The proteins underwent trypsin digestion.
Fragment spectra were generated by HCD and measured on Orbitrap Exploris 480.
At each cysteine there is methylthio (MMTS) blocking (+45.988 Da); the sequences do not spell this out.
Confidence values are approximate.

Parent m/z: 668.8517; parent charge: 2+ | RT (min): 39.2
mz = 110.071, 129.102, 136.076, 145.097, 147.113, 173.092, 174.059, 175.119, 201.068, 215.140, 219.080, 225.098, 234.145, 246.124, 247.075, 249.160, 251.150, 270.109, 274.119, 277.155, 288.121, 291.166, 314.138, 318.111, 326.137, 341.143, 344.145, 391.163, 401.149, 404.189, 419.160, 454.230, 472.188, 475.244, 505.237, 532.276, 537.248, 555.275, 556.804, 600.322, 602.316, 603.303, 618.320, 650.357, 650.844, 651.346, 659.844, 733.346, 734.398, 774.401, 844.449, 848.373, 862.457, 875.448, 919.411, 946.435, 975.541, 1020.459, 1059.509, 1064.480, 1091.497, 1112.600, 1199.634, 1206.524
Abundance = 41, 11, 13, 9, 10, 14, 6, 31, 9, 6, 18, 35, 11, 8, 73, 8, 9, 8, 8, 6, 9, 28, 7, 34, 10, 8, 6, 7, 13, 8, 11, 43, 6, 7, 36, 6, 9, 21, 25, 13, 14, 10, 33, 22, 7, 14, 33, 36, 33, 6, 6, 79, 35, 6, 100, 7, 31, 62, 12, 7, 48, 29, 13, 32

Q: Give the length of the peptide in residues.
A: 10 residues in total.

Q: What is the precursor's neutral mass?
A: First m/z − 1.00728, then × 2: 1335.689 Da.

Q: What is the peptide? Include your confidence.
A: HSHIQPWYLR
Reliability: 99%
Also possible: n/a

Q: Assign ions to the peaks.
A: imm(H) = 110.071; imm(Y) = 136.076; y1 = 175.119; b2 = 225.098; b3-18 = 344.145; b4 = 475.244; y8^2+ = 556.804; y9^2+ = 600.322; b5 = 603.303; parent-18^2+ = 659.844; y5 = 734.398; y6 = 862.457; y7 = 975.541; y8 = 1112.600; y9 = 1199.634

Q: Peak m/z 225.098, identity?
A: It is b2 at m/z 225.098: the first 2 residues (HS), charge 1+.

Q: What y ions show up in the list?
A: y1, y5, y6, y7, y8 and y9.

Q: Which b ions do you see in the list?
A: b2, b4 and b5.